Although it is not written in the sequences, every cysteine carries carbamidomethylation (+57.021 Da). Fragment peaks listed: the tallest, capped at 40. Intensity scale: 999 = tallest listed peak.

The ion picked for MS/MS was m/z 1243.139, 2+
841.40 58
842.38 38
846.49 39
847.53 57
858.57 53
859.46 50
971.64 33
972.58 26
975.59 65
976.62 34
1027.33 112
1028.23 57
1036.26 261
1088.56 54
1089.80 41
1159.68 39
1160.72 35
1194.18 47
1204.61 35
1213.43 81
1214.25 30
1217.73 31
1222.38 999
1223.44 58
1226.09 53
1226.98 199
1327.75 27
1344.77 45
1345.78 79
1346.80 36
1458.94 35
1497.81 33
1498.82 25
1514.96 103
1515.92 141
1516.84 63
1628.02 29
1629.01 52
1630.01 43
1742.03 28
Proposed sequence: (carb)-GISDQSNLLGLNAAIEAARAGESGK (confidence 30%)
Observed mass: 2484.263 Da
Peak identities:
846.49	y9
975.59	y10
1088.56	y11
1159.68	y12
1344.77	y14
1514.96	y16
1628.02	y17
858.57	b8
1327.75	y14-NH3
1497.81	y16-NH3
841.40	b8-NH3
842.38	b8-NH3 M+1
976.62	y10 M+1
1160.72	y12 M+1
1498.82	y16-NH3 M+1

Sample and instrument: The sample was prepared from Bacillus subtilis subsp. subtilis str. 168. Protease: trypsin. Fragmentation used: CID. Fragment tolerance: 0.5 m/z.